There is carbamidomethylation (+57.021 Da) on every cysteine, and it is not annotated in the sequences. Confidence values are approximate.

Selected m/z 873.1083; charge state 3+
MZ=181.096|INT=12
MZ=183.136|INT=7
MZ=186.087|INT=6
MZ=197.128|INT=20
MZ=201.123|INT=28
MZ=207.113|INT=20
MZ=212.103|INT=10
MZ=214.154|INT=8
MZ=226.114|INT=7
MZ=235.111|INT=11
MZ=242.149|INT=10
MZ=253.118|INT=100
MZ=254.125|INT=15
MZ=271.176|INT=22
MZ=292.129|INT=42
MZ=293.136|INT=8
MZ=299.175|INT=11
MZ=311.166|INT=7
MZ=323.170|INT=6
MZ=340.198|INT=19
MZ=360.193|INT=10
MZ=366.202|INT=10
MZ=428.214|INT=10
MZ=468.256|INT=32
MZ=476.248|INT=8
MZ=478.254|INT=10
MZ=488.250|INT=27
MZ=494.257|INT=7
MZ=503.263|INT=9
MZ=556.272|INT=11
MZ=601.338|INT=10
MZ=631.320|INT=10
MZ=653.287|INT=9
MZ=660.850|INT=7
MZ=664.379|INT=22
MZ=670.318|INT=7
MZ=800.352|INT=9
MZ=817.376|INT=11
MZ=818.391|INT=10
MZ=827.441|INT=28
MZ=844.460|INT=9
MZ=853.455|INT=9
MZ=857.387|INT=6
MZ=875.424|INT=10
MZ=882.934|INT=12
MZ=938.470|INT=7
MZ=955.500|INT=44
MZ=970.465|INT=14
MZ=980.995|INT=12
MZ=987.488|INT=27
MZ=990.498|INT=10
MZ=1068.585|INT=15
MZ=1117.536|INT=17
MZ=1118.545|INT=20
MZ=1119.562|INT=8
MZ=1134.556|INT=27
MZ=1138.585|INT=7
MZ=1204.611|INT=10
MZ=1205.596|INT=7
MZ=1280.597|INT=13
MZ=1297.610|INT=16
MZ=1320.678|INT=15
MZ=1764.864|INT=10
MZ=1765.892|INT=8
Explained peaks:
* 253.118 = y2 +SF
* 366.202 = y3 +I
* 494.257 = y4 +Q
* 853.455 = y7 +PVY
* 1320.678 = y11
* 660.850 = y11++
* 186.087 = b3 +AGG
* 299.175 = b4 +I
* 428.214 = b5 +E
* 556.272 = b6 +Q
* 670.318 = b7 +N
* 817.376 = b8 +F
* 987.488 = b10 +GL
* 1134.556 = b11 +F
* 1297.610 = b12 +Y
* 1764.864 = b16
* 882.934 = b16++
* 980.995 = b18++ +PV
* 235.111 = y2-H2O
* 476.248 = y4-H2O
* 653.287 = b7-NH3
* 800.352 = b8-NH3
* 857.387 = b9-NH3
* 970.465 = b10-NH3
* 1117.536 = b11-NH3
* 1280.597 = b12-NH3
* 271.176 = a4
* 197.128 = PV internal
* 201.123 = IS internal
* 212.103 = PN internal
* 214.154 = QI-CO internal
* 242.149 = QI internal
* 292.129 = YQ internal
* 340.198 = PNK internal
* 360.193 = PVY internal
* 468.256 = PNKQ internal
* 488.250 = QPVY internal
* 503.263 = YPNK internal
* 601.338 = PVYQI internal
* 664.379 = PNKQPV internal
* 1118.545 = b11-NH3 13C
Peptide matches: {"AGGIEQNFGLFYPNKQPVYQISF": "near certain, 99%"}
Mods: none | Chemical formula: C124H177N29O34 | Precursor error: +0.7 ppm | Explained intensity: 71% | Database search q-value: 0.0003 | Measured neutral mass: 2616.303 Da

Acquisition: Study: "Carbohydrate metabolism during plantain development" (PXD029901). Source organism: Musa AAB Group. Conditions of this sample: material: fruit pulp; extract: phenol extraction, ammonium acetate precipitation, tryptic digest. Digestion protease: trypsin. Spectrometer: Q Exactive.